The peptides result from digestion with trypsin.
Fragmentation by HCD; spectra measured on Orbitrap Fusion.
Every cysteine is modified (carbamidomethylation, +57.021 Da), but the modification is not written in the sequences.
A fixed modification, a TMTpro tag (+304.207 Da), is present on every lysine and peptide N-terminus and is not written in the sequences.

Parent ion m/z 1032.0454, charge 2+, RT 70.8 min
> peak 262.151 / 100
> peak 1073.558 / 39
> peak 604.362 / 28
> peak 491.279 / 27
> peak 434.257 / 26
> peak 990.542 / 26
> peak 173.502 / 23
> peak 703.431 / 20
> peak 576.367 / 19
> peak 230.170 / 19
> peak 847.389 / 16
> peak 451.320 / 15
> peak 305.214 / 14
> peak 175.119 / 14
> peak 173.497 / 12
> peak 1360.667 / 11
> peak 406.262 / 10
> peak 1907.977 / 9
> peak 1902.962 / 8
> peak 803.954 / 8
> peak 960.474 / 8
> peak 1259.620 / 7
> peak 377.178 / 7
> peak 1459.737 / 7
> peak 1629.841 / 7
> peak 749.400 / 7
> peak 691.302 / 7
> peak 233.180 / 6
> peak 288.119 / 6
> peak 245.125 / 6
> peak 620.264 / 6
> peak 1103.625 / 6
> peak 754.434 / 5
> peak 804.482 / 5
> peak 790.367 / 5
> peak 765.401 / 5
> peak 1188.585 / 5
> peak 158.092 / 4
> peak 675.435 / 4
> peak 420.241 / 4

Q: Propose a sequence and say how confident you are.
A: EGIVTADIIGVANEDSR, probability 99%

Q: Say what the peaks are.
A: 158.092 y1-NH3; 175.119 y1; 245.125 y2-NH3; 262.151 y2; 288.119 internal TAD; 305.214 cleaved tag; 377.178 y3; 406.262 a1; 434.257 b1; 491.279 b2; 576.367 a3; 604.362 b3; 620.264 y5; 675.435 a4; 691.302 y6; 703.431 b4; 790.367 y7; 804.482 b5; 847.389 y8; 960.474 y9; 990.542 b7; 1073.558 y10; 1103.625 b8; 1188.585 y11; 1259.620 y12; 1360.667 y13; 1459.737 y14; 1629.841 y16

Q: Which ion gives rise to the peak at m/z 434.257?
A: The peak at m/z 434.257 is assigned to b1, which represents the first residue (E), charge 1+.